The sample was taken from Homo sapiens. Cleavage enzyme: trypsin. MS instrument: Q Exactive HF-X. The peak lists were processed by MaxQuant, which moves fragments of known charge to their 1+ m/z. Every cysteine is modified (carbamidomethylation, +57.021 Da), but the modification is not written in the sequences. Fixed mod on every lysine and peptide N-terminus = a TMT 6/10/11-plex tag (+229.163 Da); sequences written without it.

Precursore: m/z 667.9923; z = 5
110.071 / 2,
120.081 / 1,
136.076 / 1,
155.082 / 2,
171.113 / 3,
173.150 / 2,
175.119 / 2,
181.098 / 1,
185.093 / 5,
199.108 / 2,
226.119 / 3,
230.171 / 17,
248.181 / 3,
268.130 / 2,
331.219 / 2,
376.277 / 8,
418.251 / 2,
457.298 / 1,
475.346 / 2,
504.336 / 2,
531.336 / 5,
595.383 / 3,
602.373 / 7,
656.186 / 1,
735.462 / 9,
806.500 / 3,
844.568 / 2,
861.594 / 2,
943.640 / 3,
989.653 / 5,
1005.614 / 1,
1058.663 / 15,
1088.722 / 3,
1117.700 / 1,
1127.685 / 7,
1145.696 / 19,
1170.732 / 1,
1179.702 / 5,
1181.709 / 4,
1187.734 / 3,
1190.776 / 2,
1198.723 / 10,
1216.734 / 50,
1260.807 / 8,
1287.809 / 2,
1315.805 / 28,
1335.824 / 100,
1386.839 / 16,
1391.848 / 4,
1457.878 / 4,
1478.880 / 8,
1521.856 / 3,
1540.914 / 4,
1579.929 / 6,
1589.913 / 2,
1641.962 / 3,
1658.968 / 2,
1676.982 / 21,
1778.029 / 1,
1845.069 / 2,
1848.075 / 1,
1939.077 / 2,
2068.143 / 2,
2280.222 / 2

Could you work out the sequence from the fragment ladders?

The precursor has m/z 667.9923 and charge 5+, which gives a neutral mass of 3334.925 Da.

y series, C-terminal residue first, counted from water plus a proton (19.018):
y1 376.277: +357.259 = K(+229.16)
y2 504.336: +128.059 = Q
y3 861.594: +357.258 = K(+229.16)
y4 989.653: +128.059 = Q
y5 1088.722: +99.069 = V
y7 1260.807: +172.085 = a gap (could be A + T, in either order)
y8 1391.848: +131.041 = M
y9 1478.880: +87.032 = S
y10 1579.929: +101.049 = T
y11 1676.982: +97.053 = P
y12 1778.029: +101.047 = T
Step from the last y ion to MH+: 1557.90 = a gap that this step does not resolve

The b series is read from the N-terminus and starts from a proton (1.007):
b(n) 844.568: +843.561 = a gap that this step does not resolve
b(n) 943.640: +99.072 = V
b(n) 1058.663: +115.023 = D
b(n) 1145.696: +87.033 = S
b(n) 1216.734: +71.038 = A
b(n) 1315.805: +99.071 = V
b(n) 1386.839: +71.034 = A
b(n) 1457.878: +71.039 = A

Given the precursor mass, the b ion at 1457.878 and the y ion at 1778.029 break bonds that are 101.03 apart: T

These singly charged ions give only part of the sequence: {843.561}VDSAVAATTPTSM{172.085}VQKQK.

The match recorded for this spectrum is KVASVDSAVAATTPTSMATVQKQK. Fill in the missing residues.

Gap 843.561 -> [TMT6plex]-K[TMT6plex]VAS (843.558)
Gap 172.085 -> AT (172.085)
Total: 3334.931 Da calculated, 3334.925 Da from the precursor.

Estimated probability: 0.99
Explained peaks: internal-VA = 171.11 | internal-TP-H2O = 181.10 | internal-TP = 199.11 | cleaved tag = 230.17 | y1 = 376.28 | y2 = 504.34 | y6^2+ = 595.38 | b4 = 844.57 | y3 = 861.59 | b5 = 943.64 | y4 = 989.65 | b6 = 1058.66 | y5 = 1088.72 | a7 = 1117.70 | b7-H2O = 1127.69 | b7 = 1145.70 | b8-H2O = 1198.72 | b8 = 1216.73 | y7 = 1260.81 | a9 = 1287.81 | b9 = 1315.81 | b10 = 1386.84 | y8 = 1391.85 | b11 = 1457.88 | y9 = 1478.88 | b12-H2O = 1540.91 | y10 = 1579.93 | b13-H2O = 1641.96 | y11-H2O = 1658.97 | y11 = 1676.98 | y12 = 1778.03